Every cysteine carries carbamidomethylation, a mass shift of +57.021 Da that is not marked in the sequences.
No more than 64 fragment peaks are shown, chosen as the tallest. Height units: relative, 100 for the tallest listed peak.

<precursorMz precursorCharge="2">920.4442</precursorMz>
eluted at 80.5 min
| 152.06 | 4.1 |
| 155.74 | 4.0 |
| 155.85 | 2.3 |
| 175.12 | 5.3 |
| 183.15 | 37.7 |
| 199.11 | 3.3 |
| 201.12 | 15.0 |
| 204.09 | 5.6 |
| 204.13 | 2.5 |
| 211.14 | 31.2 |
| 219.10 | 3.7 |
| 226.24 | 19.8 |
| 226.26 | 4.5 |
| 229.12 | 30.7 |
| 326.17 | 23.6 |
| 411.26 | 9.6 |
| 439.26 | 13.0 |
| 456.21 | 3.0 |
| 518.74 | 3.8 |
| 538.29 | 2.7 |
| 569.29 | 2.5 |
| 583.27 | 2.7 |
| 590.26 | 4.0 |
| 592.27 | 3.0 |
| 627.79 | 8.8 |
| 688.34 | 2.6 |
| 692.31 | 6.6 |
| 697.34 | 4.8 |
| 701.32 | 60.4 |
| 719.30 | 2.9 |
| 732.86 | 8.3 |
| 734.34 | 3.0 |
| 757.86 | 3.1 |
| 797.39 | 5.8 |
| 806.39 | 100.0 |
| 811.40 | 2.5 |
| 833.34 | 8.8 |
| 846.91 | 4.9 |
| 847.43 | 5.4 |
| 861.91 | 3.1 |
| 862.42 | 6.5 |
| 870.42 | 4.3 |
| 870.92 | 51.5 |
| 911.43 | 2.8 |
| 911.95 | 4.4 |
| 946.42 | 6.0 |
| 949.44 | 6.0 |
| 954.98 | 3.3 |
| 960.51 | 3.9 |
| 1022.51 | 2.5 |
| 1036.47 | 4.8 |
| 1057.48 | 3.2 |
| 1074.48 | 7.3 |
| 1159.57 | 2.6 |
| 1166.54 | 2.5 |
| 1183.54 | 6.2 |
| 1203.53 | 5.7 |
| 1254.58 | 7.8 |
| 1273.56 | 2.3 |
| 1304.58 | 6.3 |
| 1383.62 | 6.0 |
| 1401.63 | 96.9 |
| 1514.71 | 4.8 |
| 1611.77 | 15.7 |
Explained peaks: y2 +AE at 219.10; y5 +HSF at 590.26; y6 +E at 719.30; y7 +N at 833.34; y8 +L at 946.42; y9 +Q at 1074.48; y10 +E at 1203.53; y11 +T at 1304.58; y12 +P at 1401.63; y12(2+) at 701.32; y13 +L at 1514.71; y13(2+) at 757.86; y14 +P at 1611.77; y14(2+) at 806.39; b2 +VE at 229.12; b3 +P at 326.17; b4 +L at 439.26; b14(2+) at 811.40; b15(2+) +A at 846.91; y12-18 at 1383.62; y12-18(2+) at 692.31; y14-18(2+) at 797.39; y15-18(2+) at 861.91; a2 at 201.12; a4 at 411.26; precursor-18(2+) at 911.43; int PL-28 at 183.15; int PT at 199.11; int PL at 211.14; int PTEQ at 456.21; int PLPTE at 538.29; int PTEQL at 569.29
What it could be:
#1 VEPLPTEQLNEHSFAE - very high
Elemental formula: C81H122N20O29
Explained intensity: 72%
Cleavages seen: 12 of 15
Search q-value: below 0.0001
Order taken from the database: V1-E2, H12-F14

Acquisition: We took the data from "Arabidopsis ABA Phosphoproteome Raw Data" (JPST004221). Organism of origin: Arabidopsis thaliana. Sample conditions: strain: Col-0; genotype: wild type; material: shoot; treatment: abscisic acid (ABA); dose: 50 µM; time: 90 min; extract: phosphopeptide enrichment (HAMMOC). Proteolysis: trypsin. For these measurements the instrument was Q Exactive and fragmentation was done by HCD.